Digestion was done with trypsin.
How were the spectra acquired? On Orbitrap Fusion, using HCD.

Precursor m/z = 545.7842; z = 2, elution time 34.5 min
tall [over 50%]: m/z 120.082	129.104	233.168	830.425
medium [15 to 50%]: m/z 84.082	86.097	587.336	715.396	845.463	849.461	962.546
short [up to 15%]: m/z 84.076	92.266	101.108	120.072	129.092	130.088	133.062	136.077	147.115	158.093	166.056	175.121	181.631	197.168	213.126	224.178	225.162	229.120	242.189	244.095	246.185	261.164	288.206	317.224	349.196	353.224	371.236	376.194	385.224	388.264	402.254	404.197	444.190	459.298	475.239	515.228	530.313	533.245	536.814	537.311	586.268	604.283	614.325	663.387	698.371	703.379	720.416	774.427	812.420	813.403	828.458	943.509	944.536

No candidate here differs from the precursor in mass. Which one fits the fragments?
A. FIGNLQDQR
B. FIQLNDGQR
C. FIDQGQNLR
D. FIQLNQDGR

C, FIDQGQNLR. Matches (b and y ions) = 4 for A, 4 for B, 10 for C and 4 for D.

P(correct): 99%
Annotation: 86.097 [immonium L/I], 120.082 [immonium F], 158.093 [y1-NH3], 175.121 [y1], 229.120 [internal-ID], 233.168 [a2], 244.095 [internal-DQ], 261.164 [b2], 288.206 [y2], 376.194 [b3], 385.224 [y3-NH3], 402.254 [y3], 530.313 [y4], 587.336 [y5], 698.371 [y6-NH3], 715.396 [y6], 812.420 [y7-H2O], 813.403 [y7-NH3], 830.425 [y7], 943.509 [y8]